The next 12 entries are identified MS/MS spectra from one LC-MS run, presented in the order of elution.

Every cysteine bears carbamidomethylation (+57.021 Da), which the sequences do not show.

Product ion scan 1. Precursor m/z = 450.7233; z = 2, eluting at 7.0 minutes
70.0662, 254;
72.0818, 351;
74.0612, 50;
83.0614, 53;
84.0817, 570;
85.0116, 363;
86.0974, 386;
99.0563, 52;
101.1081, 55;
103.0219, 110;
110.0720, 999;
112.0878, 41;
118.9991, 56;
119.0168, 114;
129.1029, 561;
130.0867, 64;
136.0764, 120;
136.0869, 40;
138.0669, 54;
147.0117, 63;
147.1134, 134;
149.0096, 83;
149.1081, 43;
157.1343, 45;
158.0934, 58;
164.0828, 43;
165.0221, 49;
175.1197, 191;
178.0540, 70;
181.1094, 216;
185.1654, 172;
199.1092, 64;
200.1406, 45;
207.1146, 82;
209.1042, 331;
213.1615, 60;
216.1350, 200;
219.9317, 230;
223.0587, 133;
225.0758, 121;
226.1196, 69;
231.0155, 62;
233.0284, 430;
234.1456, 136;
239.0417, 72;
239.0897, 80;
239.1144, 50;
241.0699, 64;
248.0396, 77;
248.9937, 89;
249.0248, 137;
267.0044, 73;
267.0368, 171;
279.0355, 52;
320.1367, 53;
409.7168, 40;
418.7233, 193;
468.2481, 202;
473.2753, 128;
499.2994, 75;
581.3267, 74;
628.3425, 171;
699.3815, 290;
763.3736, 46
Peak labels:
175.1197 y1 +R
763.3736 y7
209.1042 b2 +HA
158.0934 y1-NH3
499.2994 y5-CH4SO
628.3425 y6-CH4SO
699.3815 y7-CH4SO
320.1367 b3-H2O
181.1094 a2
418.7233 p-CH4SO^2
86.0974 imm(L/I)
110.0720 imm(H)
112.0878 imm(R-NH3)
Candidate sequences:
  HAEM[+15.9949]LAGR (good, 90%)
Precursor error: +4.1 ppm | Explained intensity: 32% | Bonds covered: 3 of 7 | Order taken from the database: E3-G7

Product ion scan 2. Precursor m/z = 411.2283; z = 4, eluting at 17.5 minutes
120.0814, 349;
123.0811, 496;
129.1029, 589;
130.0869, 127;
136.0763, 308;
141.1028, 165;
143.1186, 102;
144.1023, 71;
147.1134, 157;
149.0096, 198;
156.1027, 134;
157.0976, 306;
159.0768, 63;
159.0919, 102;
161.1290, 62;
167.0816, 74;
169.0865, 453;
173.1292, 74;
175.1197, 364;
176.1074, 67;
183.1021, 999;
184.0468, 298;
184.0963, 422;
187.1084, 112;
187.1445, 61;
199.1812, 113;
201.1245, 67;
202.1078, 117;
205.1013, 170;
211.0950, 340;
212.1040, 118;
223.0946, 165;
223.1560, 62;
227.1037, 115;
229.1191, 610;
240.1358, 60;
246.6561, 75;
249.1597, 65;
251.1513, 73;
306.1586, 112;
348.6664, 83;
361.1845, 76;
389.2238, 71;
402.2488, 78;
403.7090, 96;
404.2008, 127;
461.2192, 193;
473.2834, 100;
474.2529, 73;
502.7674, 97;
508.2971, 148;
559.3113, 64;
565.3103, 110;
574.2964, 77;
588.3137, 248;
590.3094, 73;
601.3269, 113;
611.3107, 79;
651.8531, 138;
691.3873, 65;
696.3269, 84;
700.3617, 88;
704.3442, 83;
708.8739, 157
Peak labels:
175.1197 y1 +R
508.2971 y8^2
601.3269 y10^2 +GE
651.8531 y11^2 +T
708.8739 y12^2 +N
691.3873 y5-NH3
402.2488 y6-H2O^2
700.3617 y12-NH3^2
136.0763 imm(Y)
Candidate sequences:
  KPNTGEGHITYLRR (good, 90%)
Precursor error: +5.7 ppm | Explained intensity: 13% | Bonds covered: 5 of 13 | Order taken from the database: K1-P2, G5-E6, G7-R13

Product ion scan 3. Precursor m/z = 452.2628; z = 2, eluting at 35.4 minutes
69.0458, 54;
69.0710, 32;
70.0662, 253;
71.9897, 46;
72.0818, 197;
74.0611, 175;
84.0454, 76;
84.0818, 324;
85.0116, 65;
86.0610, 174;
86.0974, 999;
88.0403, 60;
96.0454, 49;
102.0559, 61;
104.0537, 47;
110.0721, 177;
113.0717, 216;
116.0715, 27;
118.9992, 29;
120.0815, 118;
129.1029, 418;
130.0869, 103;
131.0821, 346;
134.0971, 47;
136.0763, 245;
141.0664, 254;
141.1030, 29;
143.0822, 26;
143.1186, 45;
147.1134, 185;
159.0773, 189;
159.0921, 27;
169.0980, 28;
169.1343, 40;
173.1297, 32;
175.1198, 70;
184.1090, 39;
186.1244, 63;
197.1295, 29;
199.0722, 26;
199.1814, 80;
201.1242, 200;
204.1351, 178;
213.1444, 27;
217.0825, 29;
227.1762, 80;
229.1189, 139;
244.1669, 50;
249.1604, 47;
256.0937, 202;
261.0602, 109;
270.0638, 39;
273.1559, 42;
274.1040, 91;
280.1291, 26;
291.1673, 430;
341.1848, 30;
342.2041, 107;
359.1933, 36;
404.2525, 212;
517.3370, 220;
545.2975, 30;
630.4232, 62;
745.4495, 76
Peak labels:
147.1134 y1 +K
204.1351 y2 +G
291.1673 y3 +S
404.2525 y4 +L
517.3370 y5 +L
630.4232 y6 +I
745.4495 y7 +D
159.0773 b2 +GT
274.1040 b3 +D
129.1029 y1-H2O
130.0869 y1-NH3
186.1244 y2-H2O
273.1559 y3-H2O
141.0664 b2-H2O
256.0937 b3-H2O
131.0821 a2
173.1297 int(LS-CO)
199.0722 int(TD-H2O)
199.1814 int(IL-CO)
201.1242 int(LS)
217.0825 int(TD)
227.1762 int(IL)
229.1189 int(DI)
342.2041 int(DIL)
74.0611 imm(T)
84.0818 imm(K-NH3)
86.0974 imm(L/I)
88.0403 imm(D)
Candidate sequences:
  GTDILLSGK (firm, 99%)
Precursor error: +4.1 ppm | Explained intensity: 67% | Bonds covered: 7 of 8 | Order taken from the database: G1-T2

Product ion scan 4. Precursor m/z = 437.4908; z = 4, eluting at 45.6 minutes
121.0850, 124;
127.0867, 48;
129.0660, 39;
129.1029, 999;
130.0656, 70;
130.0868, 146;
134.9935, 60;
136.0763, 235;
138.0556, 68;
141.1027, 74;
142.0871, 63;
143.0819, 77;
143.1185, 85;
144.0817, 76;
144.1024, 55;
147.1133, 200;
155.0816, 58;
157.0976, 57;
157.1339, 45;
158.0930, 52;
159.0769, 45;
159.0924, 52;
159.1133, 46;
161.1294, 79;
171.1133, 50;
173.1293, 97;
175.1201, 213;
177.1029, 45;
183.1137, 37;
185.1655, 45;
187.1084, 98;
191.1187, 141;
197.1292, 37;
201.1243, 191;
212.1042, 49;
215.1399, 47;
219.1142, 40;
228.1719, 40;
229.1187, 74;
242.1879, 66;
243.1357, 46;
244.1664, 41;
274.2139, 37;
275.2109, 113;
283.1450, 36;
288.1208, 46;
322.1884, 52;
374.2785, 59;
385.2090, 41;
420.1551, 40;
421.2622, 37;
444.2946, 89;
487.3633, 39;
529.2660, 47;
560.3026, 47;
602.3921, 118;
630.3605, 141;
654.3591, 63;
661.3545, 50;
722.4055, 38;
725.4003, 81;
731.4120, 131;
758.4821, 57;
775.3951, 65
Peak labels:
147.1133 y1 +K
275.2109 y2 +K
374.2785 y3 +V
487.3633 y4 +I
602.3921 y5 +D
758.4821 y7 +GV
242.1879 b2 +LK
129.1029 y1-H2O
130.0868 y1-NH3
Candidate sequences:
  LKLDGDEAM[+15.9949]GVDIVKK (good, 90%)
Precursor error: +6.1 ppm | Explained intensity: 32% | Bonds covered: 7 of 15 | Order taken from the database: L1-K2, L3-M9, G10-V11

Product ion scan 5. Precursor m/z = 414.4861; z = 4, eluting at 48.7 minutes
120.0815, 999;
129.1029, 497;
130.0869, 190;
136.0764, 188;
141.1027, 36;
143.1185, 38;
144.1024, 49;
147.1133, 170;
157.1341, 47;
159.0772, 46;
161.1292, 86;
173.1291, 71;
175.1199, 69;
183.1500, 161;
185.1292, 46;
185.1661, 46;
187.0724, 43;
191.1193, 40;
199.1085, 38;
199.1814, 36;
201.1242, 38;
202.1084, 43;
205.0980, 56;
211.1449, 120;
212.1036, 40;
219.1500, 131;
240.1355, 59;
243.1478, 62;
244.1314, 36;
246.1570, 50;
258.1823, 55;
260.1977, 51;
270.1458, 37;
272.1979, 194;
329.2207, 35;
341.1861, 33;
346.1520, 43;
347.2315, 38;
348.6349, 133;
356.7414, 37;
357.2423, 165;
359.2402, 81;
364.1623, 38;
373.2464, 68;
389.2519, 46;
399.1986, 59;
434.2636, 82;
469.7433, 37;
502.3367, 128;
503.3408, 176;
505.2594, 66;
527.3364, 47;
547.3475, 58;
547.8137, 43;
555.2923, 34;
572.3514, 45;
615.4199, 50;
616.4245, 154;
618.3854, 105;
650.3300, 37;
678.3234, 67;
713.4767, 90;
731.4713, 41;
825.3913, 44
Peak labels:
147.1133 y1 +K
260.1977 y2 +I
347.2315 y3 +S
434.2636 y4 +S
547.3475 y5 +I
618.3854 y6 +A
731.4713 y7 +L
547.8137 y10^2 +PEH
129.1029 y1-H2O
130.0869 y1-NH3
329.2207 y3-H2O
219.1500 a2
346.1520 int(PEH-H2O)
364.1623 int(PEH)
120.0815 imm(F)
Candidate sequences:
  VFGEKPEHLAISSIK (firm, 99%)
Precursor error: +3.8 ppm | Explained intensity: 42% | Bonds covered: 8 of 14 | Order taken from the database: V1-K5, P6-H8

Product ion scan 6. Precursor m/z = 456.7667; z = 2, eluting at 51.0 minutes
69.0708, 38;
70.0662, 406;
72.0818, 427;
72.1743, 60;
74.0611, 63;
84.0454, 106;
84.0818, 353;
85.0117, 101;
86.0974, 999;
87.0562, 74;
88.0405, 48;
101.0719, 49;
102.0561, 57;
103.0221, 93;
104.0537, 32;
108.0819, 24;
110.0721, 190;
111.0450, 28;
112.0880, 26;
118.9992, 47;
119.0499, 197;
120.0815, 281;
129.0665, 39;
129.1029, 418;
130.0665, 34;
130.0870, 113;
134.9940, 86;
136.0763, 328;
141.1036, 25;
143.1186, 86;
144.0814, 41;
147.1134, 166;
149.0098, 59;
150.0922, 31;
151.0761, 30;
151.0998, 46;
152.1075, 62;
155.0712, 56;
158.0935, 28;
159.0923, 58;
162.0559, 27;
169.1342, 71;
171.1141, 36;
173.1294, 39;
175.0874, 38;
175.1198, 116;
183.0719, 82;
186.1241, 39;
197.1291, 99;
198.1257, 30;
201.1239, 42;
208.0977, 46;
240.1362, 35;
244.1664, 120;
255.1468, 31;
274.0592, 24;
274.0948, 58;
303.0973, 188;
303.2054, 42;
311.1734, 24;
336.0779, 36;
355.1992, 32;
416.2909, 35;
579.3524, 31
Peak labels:
147.1134 y1 +K
303.2054 y3 +GV
416.2909 y4 +L
579.3524 y5 +Y
171.1141 b2 +LG
129.1029 y1-H2O
130.0870 y1-NH3
143.1186 a2
72.0818 imm(V)
84.0818 imm(K-NH3)
86.0974 imm(L/I)
136.0763 imm(Y)
Candidate sequences:
  LGYYLGVK (firm, 99%)
Precursor error: +7.9 ppm | Explained intensity: 45% | Bonds covered: 5 of 7 | Order taken from the database: L1-G2, G6-V7

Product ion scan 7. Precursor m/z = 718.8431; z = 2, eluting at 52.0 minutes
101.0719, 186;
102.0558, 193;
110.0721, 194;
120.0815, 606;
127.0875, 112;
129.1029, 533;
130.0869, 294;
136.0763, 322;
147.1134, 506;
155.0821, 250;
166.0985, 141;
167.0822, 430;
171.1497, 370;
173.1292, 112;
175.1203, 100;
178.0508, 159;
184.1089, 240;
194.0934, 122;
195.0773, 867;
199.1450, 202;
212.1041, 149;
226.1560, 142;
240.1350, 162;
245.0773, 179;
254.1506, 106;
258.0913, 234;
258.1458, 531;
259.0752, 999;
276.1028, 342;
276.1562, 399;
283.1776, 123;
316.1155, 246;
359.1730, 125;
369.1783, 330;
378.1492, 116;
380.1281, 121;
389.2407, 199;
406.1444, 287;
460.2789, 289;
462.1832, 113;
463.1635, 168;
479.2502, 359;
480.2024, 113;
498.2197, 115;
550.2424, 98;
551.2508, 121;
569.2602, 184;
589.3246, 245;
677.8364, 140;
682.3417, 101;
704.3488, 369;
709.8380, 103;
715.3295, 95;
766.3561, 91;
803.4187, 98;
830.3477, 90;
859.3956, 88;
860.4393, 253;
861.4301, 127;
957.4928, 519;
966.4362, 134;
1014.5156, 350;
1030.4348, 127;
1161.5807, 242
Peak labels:
147.1134 y1 +K
276.1562 y2 +E
389.2407 y3 +I
460.2789 y4 +A
589.3246 y5 +E
704.3488 y6 +D
803.4187 y7 +V
860.4393 y8 +G
957.4928 y9 +P
479.2502 y9^2
1014.5156 y10 +G
1161.5807 y11 +F
276.1028 b2 +QM[+15.9949]
129.1029 y1-H2O
130.0869 y1-NH3
258.1458 y2-H2O
212.1041 b2-CH4SO
258.0913 b2-H2O
259.0752 b2-NH3
359.1730 b3-CH4SO
406.1444 b3-NH3
462.1832 b4-H2O
463.1635 b4-NH3
715.3295 b7-H2O
830.3477 b8-H2O
1030.4348 b10-H2O
101.0719 a1
709.8380 p-H2O^2
127.0875 int(GP-CO)
155.0821 int(GP)
245.0773 int(DE)
254.1506 int(PGV)
316.1155 int(DEA)
369.1783 int(PGVD)
498.2197 int(PGVDE)
569.2602 int(PGVDEA)
102.0558 imm(E)
120.0815 imm(F)
Candidate sequences:
  QM[+15.9949]FGPGVDEAIEK (firm, 99%)
Precursor error: +4.4 ppm | Explained intensity: 68% | Bonds covered: 11 of 12 | Order taken from the database: Q1-M2

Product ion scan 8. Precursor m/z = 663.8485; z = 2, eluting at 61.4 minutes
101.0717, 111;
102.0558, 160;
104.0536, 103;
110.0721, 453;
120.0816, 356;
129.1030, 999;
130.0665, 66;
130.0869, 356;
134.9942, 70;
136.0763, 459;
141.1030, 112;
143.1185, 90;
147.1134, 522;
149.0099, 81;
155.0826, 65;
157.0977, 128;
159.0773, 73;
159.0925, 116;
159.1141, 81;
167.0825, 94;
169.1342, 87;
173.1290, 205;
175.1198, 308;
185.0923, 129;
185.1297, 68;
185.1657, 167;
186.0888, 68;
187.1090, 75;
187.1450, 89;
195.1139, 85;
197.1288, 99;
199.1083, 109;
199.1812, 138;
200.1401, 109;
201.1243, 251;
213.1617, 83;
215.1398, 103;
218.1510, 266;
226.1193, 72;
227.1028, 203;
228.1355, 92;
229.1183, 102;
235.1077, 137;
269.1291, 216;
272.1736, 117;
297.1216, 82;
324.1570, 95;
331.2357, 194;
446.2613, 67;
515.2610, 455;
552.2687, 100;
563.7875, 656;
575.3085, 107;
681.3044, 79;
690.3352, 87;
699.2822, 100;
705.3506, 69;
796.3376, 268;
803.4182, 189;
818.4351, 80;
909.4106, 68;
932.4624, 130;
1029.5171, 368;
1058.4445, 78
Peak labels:
147.1134 y1 +K
218.1510 y2 +A
331.2357 y3 +L
446.2613 y4 +D
575.3085 y5 +E
690.3352 y6 +D
803.4182 y7 +I
932.4624 y8 +E
1029.5171 y9 +P
515.2610 y9^2
563.7875 y10^2 +P
201.1243 b2 +LS
129.1030 y1-H2O
130.0869 y1-NH3
200.1401 y2-H2O
173.1290 a2
324.1570 int(PPE)
552.2687 int(PPEID)
699.2822 int(PEIDED)
102.0558 imm(E)
Candidate sequences:
  LSPPEIDEDLAK (firm, 99%)
Precursor error: +8.3 ppm | Explained intensity: 49% | Bonds covered: 10 of 11 | Order taken from the database: L1-S2

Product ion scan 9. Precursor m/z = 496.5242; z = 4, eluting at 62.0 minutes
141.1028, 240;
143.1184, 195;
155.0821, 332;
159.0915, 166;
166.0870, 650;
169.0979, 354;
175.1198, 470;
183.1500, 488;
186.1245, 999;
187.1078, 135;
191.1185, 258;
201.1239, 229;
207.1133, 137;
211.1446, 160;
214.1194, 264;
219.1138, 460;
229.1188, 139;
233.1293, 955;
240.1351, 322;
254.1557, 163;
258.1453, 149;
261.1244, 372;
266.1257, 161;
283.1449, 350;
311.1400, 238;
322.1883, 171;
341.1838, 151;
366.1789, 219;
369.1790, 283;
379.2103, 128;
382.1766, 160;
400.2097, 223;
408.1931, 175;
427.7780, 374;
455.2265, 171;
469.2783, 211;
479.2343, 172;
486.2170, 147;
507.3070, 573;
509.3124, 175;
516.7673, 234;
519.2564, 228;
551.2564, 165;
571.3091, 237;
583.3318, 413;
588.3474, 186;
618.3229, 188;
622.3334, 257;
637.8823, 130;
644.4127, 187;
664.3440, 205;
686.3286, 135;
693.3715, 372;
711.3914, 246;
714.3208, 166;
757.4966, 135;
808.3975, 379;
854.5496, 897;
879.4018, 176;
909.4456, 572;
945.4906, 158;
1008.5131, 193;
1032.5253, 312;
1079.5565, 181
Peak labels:
175.1198 y1 +R
583.3318 y5
711.3914 y6 +Q
945.4906 y8 +SF
1032.5253 y9 +S
516.7673 y9^2
571.3091 b5
186.1245 y3-H2O^2
Candidate sequences:
  LKDDVIGPISSFQGHTIR (good, 90%)
Precursor error: +4.6 ppm | Explained intensity: 17% | Bonds covered: 6 of 17 | Order taken from the database: L1-V5, I6-I9, S11-F12, G14-I17

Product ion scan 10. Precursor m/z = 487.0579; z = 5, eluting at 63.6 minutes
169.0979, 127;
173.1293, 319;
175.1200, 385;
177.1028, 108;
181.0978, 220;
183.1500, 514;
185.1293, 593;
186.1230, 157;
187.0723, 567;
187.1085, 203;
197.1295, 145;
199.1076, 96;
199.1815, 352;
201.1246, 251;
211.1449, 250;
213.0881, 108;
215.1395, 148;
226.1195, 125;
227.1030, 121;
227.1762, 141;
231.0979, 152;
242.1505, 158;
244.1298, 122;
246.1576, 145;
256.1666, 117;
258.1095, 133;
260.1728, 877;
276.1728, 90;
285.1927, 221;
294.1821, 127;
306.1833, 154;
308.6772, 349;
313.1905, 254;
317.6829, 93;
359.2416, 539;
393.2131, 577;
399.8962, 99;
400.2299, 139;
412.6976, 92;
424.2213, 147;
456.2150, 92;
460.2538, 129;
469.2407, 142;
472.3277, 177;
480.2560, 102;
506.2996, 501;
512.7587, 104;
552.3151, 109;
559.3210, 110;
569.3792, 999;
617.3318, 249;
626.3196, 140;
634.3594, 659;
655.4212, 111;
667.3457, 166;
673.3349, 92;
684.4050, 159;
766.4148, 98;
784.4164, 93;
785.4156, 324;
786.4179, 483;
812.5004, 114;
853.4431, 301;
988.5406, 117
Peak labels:
424.2213 y3 +NYK
552.3151 y4 +K
667.3457 y5 +D
766.4148 y6 +V
853.4431 y7 +S
626.3196 y17^3
187.0723 b2 +DA
258.1095 b3 +A
Candidate sequences:
  DAAAILAGVKESHDSISVDKNYK (good, 90%)
Precursor error: +5.8 ppm | Explained intensity: 11% | Bonds covered: 8 of 22 | Order taken from the database: D1-A2, A4-L6, A7-I16, N21-K23

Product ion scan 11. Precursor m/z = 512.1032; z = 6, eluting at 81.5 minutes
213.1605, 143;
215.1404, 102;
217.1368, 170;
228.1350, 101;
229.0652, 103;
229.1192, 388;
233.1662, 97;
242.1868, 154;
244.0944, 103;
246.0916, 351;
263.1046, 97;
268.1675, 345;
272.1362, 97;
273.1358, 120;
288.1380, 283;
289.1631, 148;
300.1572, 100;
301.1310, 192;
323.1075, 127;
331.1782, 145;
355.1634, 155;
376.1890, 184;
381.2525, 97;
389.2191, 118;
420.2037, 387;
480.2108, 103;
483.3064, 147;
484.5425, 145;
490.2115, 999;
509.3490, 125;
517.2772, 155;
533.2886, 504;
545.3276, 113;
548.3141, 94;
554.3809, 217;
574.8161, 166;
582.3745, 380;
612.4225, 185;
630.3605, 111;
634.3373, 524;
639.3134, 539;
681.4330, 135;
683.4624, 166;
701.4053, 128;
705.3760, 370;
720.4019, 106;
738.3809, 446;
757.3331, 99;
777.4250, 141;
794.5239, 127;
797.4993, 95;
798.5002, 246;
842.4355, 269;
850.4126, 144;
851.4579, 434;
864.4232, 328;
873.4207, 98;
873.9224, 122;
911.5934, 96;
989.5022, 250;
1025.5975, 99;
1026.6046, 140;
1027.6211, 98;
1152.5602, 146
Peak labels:
289.1631 y2 +NR
420.2037 y3 +M
533.2886 y4 +L
634.3373 y5 +T
705.3760 y6 +A
842.4355 y7 +H
989.5022 y8 +F
1152.5602 y9 +Y
873.4207 y15^2
229.1192 b2 +DI
300.1572 b3 +A
272.1362 y2-NH3
244.0944 int(GEG)
268.1675 int(PVA)
381.2525 int(PVAI)
873.9224 y15^2 iso1
Candidate sequences:
  DIATIKPVAIHYGEGVNHYFHATLMNR (good, 90%)
Precursor error: +8.4 ppm | Explained intensity: 30% | Bonds covered: 11 of 26 | Order taken from the database: D1-I2, T4-Y12, G13-H18, N26-R27

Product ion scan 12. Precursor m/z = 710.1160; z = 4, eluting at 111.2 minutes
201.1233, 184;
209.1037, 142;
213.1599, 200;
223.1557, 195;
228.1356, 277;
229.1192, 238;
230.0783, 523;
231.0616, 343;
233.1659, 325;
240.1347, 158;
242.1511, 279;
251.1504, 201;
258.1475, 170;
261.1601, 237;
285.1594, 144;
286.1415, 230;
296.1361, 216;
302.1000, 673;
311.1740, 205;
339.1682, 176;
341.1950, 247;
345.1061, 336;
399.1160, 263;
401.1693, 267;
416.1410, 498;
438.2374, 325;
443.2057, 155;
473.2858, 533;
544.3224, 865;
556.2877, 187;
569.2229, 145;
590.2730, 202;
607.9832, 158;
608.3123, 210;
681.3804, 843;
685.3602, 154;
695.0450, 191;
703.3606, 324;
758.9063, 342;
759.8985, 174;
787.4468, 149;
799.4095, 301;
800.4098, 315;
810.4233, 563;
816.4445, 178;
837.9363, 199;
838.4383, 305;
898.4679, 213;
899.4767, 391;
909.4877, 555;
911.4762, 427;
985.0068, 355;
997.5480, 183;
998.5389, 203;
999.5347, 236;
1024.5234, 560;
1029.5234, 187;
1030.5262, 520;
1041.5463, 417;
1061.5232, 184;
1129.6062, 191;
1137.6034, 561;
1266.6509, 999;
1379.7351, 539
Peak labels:
473.2858 y4
544.3224 y5 +A
681.3804 y6 +H
341.1950 y6^2
810.4233 y7 +E
909.4877 y8 +V
1024.5234 y9 +D
1137.6034 y10 +L
1266.6509 y11 +E
1379.7351 y12 +I
758.9063 y13^2 +H
837.9363 y15^2 +SA
911.4762 y16^2 +F
607.9832 y16^3
985.0068 y17^2 +F
1041.5463 y18^2 +L
242.1511 b3 +AGL
339.1682 b4-NH3
569.2229 b6-NH3
898.4679 b17-H2O^2
201.1233 int(LD-CO)
209.1037 int(AH)
213.1599 int(VL)
223.1557 int(HI-CO)
228.1356 int(LN)
229.1192 int(LD)
230.0783 int(ND)
231.0616 int(DD)
233.1659 int(LF-CO)
251.1504 int(HI)
261.1601 int(LF)
285.1594 int(GLN)
286.1415 int(DAV)
296.1361 int(SAH)
302.1000 int(DDA)
345.1061 int(NDD)
401.1693 int(DDAV)
416.1410 int(NDDA)
443.2057 int(FSAH)
608.3123 y16^3 iso1
838.4383 y15^2 iso1
Candidate sequences:
  AGLNDDAVLFFSAHIELDVEHAANIR (firm, 99%)
Precursor error: +7.2 ppm | Explained intensity: 73% | Bonds covered: 15 of 25 | Order taken from the database: A1-L3, N4-V8, S12-A13, A23-R26

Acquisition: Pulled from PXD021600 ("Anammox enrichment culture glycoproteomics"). Organisms in this study: Candidatus Kuenenia stuttgartensis and Candidatus Brocadia sapporoensis. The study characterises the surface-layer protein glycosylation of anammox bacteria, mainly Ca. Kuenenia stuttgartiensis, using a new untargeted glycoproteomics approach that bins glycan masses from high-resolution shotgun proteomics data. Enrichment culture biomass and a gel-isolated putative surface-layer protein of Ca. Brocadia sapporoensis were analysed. Experimental condition: material: enrichment culture biomass. For digestion, trypsin was used. Precursors were fragmented using HCD; instrument: Q Exactive.